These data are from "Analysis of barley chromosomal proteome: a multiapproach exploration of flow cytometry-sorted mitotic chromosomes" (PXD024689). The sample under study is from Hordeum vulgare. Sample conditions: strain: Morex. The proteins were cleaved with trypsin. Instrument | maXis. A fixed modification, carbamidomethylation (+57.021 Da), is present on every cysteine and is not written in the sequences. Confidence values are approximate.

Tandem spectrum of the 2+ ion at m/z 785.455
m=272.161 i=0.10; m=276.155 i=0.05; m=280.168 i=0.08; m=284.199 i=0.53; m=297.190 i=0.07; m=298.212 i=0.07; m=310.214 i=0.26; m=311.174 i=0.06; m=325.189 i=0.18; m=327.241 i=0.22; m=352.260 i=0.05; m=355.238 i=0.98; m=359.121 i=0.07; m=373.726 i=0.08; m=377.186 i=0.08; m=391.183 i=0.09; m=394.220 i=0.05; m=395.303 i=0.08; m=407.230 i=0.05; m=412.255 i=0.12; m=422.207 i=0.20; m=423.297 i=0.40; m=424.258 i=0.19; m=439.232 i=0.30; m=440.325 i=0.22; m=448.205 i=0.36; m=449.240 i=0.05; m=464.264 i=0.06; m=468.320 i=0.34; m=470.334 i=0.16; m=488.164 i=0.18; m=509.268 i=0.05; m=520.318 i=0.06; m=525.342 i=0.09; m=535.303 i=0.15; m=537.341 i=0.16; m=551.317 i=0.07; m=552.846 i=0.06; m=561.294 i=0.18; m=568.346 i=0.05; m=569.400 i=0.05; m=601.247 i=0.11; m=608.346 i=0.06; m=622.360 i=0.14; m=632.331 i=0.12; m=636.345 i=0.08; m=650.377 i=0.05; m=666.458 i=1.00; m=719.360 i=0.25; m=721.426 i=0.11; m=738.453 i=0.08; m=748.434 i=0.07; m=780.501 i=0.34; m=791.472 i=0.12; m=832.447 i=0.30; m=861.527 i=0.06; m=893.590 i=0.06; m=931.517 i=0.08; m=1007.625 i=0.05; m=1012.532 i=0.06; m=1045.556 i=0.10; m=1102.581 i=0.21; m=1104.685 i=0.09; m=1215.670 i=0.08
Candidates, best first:
1. GLLALGNVISALGDEK, confident
Theoretical neutral mass: 1568.8774 Da | Explained intensity: 47% | Cleavages seen: 12 of 15 | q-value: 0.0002 | Precursor neutral mass: 1568.895 Da | Order not fixed by the main ion series: G1-L3, E15-K16
Fragment annotation:
m=272.161 i=0.10 internal ISA; m=276.155 i=0.05 y2; m=280.168 i=0.08 unknown; m=284.199 i=0.53 b3; m=297.190 i=0.07 unknown; m=298.212 i=0.07 internal LLA; m=310.214 i=0.26 unknown; m=311.174 i=0.06 unknown; m=325.189 i=0.18 unknown; m=327.241 i=0.22 a4; m=352.260 i=0.05 unknown; m=355.238 i=0.98 b4; m=359.121 i=0.07 unknown; m=373.726 i=0.08 unknown; m=377.186 i=0.08 unknown; m=391.183 i=0.09 y3; m=394.220 i=0.05 unknown; m=395.303 i=0.08 unknown; m=407.230 i=0.05 unknown; m=412.255 i=0.12 unknown; m=422.207 i=0.20 unknown; m=423.297 i=0.40 unknown; m=424.258 i=0.19 unknown; m=439.232 i=0.30 unknown; m=440.325 i=0.22 a5; m=448.205 i=0.36 y4; m=449.240 i=0.05 unknown; m=464.264 i=0.06 unknown; m=468.320 i=0.34 b5; m=470.334 i=0.16 unknown; m=488.164 i=0.18 unknown; m=509.268 i=0.05 unknown; m=520.318 i=0.06 unknown; m=525.342 i=0.09 b6; m=535.303 i=0.15 unknown; m=537.341 i=0.16 unknown; m=551.317 i=0.07 unknown; m=552.846 i=0.06 unknown; m=561.294 i=0.18 y5; m=568.346 i=0.05 unknown; m=569.400 i=0.05 unknown; m=601.247 i=0.11 unknown; m=608.346 i=0.06 unknown; m=622.360 i=0.14 b7-NH3; m=632.331 i=0.12 y6; m=636.345 i=0.08 unknown; m=650.377 i=0.05 unknown; m=666.458 i=1.00 unknown; m=719.360 i=0.25 y7; m=721.426 i=0.11 b8-NH3; m=738.453 i=0.08 b8; m=748.434 i=0.07 y15-NH3²⁺; m=780.501 i=0.34 unknown; m=791.472 i=0.12 unknown; m=832.447 i=0.30 y8; m=861.527 i=0.06 unknown; m=893.590 i=0.06 unknown; m=931.517 i=0.08 y9; m=1007.625 i=0.05 unknown; m=1012.532 i=0.06 unknown; m=1045.556 i=0.10 y10; m=1102.581 i=0.21 y11; m=1104.685 i=0.09 b12-H2O; m=1215.670 i=0.08 y12